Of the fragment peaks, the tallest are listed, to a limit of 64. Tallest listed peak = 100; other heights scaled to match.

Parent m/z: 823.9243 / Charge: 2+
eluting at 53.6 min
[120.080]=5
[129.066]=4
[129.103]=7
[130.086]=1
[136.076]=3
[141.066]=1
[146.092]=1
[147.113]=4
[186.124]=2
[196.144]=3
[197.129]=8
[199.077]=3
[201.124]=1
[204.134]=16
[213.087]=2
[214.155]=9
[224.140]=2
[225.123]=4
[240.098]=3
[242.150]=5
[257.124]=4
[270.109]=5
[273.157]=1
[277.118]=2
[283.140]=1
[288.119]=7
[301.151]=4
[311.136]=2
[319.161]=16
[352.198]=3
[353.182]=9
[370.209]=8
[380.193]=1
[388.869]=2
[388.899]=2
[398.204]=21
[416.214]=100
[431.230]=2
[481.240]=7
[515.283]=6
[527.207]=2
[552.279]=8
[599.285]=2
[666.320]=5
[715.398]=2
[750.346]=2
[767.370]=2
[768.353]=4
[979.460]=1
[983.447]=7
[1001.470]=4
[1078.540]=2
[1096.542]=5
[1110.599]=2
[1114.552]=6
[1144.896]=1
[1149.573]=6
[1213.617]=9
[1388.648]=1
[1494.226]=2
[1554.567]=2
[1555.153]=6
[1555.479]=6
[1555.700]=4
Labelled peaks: 120.080 imm. F | 129.103 y1-H2O | 130.086 y1-NH3 | 147.113 y1 | 186.124 y2-H2O | 197.129 int. VP | 201.124 int. SL | 204.134 y2 | 213.087 int. PN(+0.98) | 214.155 a2 | 224.140 b2-H2O | 225.123 b2-NH3 | 242.150 b2 | 257.124 int. QQ | 270.109 int. PN(+0.98)G | 288.119 int. ADT | 301.151 y3-H2O | 319.161 y3 | 352.198 b3-H2O | 353.182 b3-NH3 | 370.209 b3 | 398.204 y4-H2O | 416.214 y4 | 481.240 b4-NH3 | 515.283 y5 | 552.279 b5-NH3 | 666.320 b6-H2O | 715.398 y7 | 767.370 b7-H2O | 768.353 b7-NH3 | 1001.470 b9-H2O | 1078.540 y10 | 1114.552 b10-H2O | 1149.573 y11 | 1213.617 b11-H2O
Assignment: QLQQADTFSLVPN(+0.98)GK [99%]
Modified residues: deamidation on N13
Molecular formula: C72H115N19O25
Calculated mass: 1645.8312 Da
Matched intensity: 80%
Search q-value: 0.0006
Source protein: M18 family aminopeptidase (apeB, A0A0B7GVI8)
Location: 35-49
Observed mass: 1645.834 Da
Stretches of unproven order: Q1-L2, D6-F8, S9-L10

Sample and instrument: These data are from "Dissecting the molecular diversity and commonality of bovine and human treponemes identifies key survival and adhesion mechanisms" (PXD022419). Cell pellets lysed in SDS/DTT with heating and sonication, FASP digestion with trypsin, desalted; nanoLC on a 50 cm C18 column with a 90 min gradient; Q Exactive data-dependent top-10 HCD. Recorded for this sample: organism: Treponema phagedenis; material: cell pellet. The digesting enzyme was trypsin. The mass spectrometer used for acquisition was Q Exactive.